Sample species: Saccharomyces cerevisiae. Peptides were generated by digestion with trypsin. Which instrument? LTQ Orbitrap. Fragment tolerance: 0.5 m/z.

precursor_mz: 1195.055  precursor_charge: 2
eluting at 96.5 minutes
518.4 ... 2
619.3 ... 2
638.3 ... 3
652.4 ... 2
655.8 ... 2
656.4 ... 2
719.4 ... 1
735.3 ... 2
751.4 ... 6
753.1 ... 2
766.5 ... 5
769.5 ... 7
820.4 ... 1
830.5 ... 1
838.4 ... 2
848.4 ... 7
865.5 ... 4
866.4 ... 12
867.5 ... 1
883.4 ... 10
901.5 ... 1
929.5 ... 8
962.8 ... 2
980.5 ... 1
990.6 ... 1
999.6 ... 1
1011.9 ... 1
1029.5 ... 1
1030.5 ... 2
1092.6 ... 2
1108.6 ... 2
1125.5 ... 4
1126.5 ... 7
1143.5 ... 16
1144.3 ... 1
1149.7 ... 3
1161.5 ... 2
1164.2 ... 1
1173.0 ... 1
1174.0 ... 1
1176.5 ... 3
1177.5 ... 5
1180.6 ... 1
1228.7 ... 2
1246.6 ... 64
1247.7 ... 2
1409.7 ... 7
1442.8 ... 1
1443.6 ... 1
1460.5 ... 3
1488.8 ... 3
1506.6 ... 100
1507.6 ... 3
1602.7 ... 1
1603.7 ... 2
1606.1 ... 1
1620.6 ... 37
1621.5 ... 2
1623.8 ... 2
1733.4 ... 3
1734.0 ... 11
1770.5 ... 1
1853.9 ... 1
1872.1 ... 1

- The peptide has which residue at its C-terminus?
  Lysine, K.

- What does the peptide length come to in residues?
  21 residues long.

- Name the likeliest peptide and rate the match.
  YLDTYLNPYPGYYFTGDGAAK, probability 99%

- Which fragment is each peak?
  - 518.4: y6+
- 619.3: y7+
- 638.3: b5-H2O+
- 656.4: b5+
- 751.4: b6-H2O+
- 766.5: y8+
- 769.5: b6+
- 865.5: b7-H2O+
- 866.4: b7-NH3+
- 867.5: b7-NH3+ isotope
- 883.4: b7+
- 929.5: y9+
- 1092.6: y10+
- 1125.5: b9-H2O+
- 1126.5: b9-NH3+
- 1143.5: b9+
- 1144.3: b9+ isotope
- 1149.7: y11+
- 1246.6: y12+
- 1247.7: y12+ isotope
- 1409.7: y13+
- 1460.5: b12+
- 1488.8: y14-H2O+
- 1506.6: y14+
- 1507.6: y14+ isotope
- 1620.6: y15+
- 1621.5: y15+ isotope
- 1623.8: b13+
- 1734.0: y16+